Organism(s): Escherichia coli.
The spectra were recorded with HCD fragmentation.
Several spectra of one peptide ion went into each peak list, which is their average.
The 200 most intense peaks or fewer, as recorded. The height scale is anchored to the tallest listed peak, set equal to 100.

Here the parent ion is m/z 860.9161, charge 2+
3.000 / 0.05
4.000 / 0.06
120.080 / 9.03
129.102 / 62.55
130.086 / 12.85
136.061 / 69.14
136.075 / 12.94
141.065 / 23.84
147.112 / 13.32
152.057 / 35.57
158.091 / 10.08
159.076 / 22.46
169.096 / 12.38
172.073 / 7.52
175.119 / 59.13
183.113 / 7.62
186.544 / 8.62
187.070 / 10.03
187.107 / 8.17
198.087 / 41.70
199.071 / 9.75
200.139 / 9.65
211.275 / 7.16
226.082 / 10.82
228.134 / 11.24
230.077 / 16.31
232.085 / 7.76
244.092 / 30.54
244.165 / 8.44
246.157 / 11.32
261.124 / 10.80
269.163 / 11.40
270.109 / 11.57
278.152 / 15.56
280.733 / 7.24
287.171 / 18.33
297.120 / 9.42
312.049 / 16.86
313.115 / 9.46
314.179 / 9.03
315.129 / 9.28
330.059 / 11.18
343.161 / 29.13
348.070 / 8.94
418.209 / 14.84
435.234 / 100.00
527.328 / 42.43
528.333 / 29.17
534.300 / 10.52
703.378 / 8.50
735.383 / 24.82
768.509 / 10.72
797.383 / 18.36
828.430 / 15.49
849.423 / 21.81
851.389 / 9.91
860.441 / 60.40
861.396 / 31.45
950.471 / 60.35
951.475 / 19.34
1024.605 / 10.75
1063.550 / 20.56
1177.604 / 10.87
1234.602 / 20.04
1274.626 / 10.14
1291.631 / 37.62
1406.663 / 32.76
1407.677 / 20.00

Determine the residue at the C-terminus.
Arginine, written R.

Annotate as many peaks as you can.
136.075 imm Y | 141.065 b2-H2O | 158.091 y1-NH3 | 159.076 b2 | 172.073 int. GN | 175.119 y1 | 198.087 b3-H2O | 200.139 int. NI-CO | 228.134 int. NI | 230.077 int. DGG | 261.124 int. PY | 418.209 y3-NH3 | 435.234 y3 | 534.300 y4 | 735.383 y6 | 849.423 y7 | 950.471 y8 | 951.475 y8 13C | 1063.550 y9 | 1177.604 y10 | 1234.602 y11 | 1274.626 y12-NH3 | 1291.631 y12 | 1406.663 y13 | 1407.677 y13 13C

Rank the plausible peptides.
#1 GTGVDGGNITNSNVPYR | 99%

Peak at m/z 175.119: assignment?
The peak at m/z 175.119 is the ion y1, which here means the last residue (R), charge 1+.